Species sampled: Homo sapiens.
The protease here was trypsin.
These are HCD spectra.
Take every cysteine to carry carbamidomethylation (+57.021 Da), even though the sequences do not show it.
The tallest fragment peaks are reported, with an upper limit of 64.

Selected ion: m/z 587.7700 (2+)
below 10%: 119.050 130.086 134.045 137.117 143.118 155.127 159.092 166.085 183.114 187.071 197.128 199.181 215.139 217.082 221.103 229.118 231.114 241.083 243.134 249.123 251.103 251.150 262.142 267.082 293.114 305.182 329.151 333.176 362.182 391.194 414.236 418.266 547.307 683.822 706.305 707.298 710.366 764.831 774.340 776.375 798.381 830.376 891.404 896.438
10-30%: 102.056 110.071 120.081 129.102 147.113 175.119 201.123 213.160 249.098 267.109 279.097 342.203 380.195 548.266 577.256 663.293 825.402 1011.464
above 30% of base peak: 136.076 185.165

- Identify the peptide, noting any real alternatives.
  YN(+0.98)ADYELSAK, 0.99

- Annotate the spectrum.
  147.113 y1, 305.182 y3, 418.266 y4, 547.307 y5, 710.366 y6, 825.402 y7, 896.438 y8, 1011.464 y9, 279.097 b2, 129.102 y1-H2O, 130.086 y1-NH3, 201.123 y2-NH3, 251.103 a2, 102.056 E immonium, 136.076 Y immonium

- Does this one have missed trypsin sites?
  Count: 0.